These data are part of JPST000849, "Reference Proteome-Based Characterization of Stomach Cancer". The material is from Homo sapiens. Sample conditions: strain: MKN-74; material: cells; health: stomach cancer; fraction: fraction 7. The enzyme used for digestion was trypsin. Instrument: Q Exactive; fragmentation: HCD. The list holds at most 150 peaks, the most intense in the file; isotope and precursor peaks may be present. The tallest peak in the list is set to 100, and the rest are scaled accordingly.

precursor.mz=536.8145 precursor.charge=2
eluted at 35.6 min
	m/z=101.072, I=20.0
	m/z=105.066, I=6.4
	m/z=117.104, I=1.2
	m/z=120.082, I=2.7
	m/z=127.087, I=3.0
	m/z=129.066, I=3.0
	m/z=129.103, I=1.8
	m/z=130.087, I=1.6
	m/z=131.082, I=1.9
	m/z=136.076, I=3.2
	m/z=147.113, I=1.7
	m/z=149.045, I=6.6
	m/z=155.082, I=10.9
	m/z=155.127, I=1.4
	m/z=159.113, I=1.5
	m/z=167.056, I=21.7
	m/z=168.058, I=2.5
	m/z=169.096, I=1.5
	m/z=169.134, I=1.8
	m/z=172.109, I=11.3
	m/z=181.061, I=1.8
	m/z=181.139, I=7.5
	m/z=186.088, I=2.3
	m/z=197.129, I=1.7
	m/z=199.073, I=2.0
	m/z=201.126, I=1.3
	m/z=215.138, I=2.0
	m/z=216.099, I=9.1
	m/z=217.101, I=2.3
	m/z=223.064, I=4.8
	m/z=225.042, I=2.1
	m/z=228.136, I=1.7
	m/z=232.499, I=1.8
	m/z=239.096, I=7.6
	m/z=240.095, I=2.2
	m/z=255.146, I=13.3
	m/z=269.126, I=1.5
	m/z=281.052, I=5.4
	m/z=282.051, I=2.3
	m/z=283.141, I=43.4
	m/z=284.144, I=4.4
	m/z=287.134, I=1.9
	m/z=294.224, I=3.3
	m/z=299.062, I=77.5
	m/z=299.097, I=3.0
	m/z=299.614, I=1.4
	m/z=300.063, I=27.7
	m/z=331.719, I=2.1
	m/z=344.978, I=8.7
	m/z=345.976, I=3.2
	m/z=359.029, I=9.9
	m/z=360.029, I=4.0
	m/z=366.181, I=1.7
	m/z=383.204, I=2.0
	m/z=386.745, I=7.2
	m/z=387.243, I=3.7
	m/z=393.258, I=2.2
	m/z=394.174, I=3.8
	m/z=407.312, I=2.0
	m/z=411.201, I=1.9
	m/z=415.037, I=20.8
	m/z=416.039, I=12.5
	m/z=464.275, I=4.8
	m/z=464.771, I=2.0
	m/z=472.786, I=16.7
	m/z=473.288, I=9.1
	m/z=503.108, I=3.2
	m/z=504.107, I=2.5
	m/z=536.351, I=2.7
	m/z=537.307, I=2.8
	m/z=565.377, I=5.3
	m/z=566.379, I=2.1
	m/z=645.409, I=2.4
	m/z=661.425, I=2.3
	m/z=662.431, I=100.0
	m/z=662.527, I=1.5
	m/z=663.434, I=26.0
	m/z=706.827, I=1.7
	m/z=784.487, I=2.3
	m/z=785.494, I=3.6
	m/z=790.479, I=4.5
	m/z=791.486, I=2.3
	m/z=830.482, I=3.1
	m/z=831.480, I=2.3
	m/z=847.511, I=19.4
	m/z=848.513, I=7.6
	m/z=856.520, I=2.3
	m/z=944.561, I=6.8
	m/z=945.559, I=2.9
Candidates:
  GAPGQPGTILR[+6.0201] - very strong
Elemental formula: C40[13C]6H79N15O14; Calculated mass: 1071.6132 Da; Mass error: +1.1 ppm; Cleavages seen: 8 of 10; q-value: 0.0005; Source protein: Host cell factor 1 (HCFC1, P51610); Species: Homo sapiens; Residues whose order the peaks leave open: G1-A2, G7-T8
Peak identities: 101.072 is a(2), 127.087 is internal PG-CO, 129.066 is b(2), 155.082 is internal PG, 169.096 is internal AP, 181.139 is y(1), 186.088 is internal GQ, 197.129 is internal TI-H2O, 215.138 is internal TI, 255.146 is a(4), 283.141 is b(4), 284.144 is b(4) isotope, 294.224 is y(2), 331.719 is y(6)++, 383.204 is a(5), 386.745 is y(7)-H2O++, 387.243 is y(7)-H2O++ isotope, 394.174 is b(5)-NH3, 407.312 is y(3), 411.201 is b(5), 464.275 is y(9)-NH3++, 472.786 is y(9)++, 473.288 is y(9)++ isotope, 565.377 is y(5), 566.379 is y(5) isotope, 645.409 is y(6)-NH3, 662.431 is y(6), 663.434 is y(6) isotope, 830.482 is y(8)-NH3, 831.480 is y(8)-NH3 isotope, 847.511 is y(8), 848.513 is y(8) isotope, 944.561 is y(9), 945.559 is y(9) isotope